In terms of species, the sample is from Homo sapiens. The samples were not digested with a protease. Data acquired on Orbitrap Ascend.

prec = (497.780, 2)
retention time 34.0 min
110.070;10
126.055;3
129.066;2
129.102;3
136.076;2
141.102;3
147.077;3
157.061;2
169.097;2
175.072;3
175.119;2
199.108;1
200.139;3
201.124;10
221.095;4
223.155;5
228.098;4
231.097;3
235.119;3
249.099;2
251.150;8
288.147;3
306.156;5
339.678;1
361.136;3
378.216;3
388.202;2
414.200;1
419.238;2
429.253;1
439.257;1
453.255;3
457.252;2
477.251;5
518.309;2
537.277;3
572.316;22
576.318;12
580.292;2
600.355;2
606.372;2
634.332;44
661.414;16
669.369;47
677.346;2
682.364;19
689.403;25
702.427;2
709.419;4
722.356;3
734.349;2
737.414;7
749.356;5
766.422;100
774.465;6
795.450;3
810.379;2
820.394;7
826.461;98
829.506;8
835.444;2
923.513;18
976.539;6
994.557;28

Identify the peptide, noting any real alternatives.
- APHLVKGAMA - 99%

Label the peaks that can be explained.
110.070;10 [imm H]
126.055;3 [none]
129.066;2 [none]
129.102;3 [none]
136.076;2 [none]
141.102;3 [a2]
147.077;3 [none]
157.061;2 [none]
169.097;2 [b2]
175.072;3 [none]
175.119;2 [none]
199.108;1 [none]
200.139;3 [none]
201.124;10 [none]
221.095;4 [y2]
223.155;5 [none]
228.098;4 [none]
231.097;3 [none]
235.119;3 [none]
249.099;2 [none]
251.150;8 [none]
288.147;3 [b3-H2O]
306.156;5 [b3]
339.678;1 [none]
361.136;3 [none]
378.216;3 [none]
388.202;2 [int KGAM]
414.200;1 [none]
419.238;2 [b4]
429.253;1 [none]
439.257;1 [none]
453.255;3 [b9^2+]
457.252;2 [none]
477.251;5 [y5]
518.309;2 [b5]
537.277;3 [none]
572.316;22 [none]
576.318;12 [y6]
580.292;2 [none]
600.355;2 [none]
606.372;2 [none]
634.332;44 [none]
661.414;16 [none]
669.369;47 [none]
677.346;2 [none]
682.364;19 [none]
689.403;25 [y7]
702.427;2 [none]
709.419;4 [none]
722.356;3 [none]
734.349;2 [none]
737.414;7 [none]
749.356;5 [none]
766.422;100 [none]
774.465;6 [b8]
795.450;3 [none]
810.379;2 [none]
820.394;7 [none]
826.461;98 [y8]
829.506;8 [none]
835.444;2 [none]
923.513;18 [y9]
976.539;6 [none]
994.557;28 [prec]
Probably mixed in: SSADPSGAFR [z=2] - b2 175.072, y1 175.119, b4 361.136, y5 537.277, y6 634.332, y7 749.356, y8 820.394